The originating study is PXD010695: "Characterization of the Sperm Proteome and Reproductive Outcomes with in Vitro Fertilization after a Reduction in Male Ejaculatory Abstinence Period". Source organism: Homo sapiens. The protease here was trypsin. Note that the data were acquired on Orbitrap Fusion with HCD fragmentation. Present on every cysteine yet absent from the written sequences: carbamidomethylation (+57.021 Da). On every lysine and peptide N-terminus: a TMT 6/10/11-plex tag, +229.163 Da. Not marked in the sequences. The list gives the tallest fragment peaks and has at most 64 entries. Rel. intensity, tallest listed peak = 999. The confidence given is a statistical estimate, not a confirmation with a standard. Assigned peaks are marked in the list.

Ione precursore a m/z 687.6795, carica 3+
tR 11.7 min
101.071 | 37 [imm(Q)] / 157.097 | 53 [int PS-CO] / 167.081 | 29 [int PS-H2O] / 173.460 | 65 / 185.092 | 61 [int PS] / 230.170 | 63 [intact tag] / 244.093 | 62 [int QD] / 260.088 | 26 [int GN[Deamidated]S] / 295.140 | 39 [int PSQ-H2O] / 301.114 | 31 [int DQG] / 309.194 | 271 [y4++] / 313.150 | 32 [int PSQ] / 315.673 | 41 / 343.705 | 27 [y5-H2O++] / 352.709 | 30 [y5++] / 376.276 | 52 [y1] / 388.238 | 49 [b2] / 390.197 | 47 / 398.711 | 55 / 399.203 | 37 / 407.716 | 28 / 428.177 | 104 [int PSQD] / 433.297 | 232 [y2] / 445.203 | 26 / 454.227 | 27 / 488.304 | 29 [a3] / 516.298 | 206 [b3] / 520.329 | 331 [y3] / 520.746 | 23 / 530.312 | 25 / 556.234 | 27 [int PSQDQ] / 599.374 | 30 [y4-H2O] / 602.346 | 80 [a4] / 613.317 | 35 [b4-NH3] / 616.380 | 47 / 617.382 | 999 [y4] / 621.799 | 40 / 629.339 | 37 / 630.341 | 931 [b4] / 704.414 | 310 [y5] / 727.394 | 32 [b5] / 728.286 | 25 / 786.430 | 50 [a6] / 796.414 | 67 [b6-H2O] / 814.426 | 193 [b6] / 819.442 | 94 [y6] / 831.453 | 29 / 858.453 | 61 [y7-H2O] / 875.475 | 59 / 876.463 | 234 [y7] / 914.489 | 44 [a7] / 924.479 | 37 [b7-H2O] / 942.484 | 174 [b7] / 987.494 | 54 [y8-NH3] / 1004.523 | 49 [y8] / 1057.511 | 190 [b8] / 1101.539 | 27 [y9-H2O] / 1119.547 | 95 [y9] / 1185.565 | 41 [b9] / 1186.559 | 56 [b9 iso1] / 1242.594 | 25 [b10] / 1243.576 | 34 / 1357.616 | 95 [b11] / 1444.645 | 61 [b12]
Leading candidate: GTQNPSQDQGN[Deamidated]SPSGK (firm)
Mods: deamidation on N11
Chemical formula: C78[13C]8H139N23[15N]2O33
Theoretical neutral mass: 2060.0176 Da
Matched intensity: 90%
Bond coverage: 14 of 15
Precursor neutral mass: 2060.017 Da
Order taken from the database: G1-T2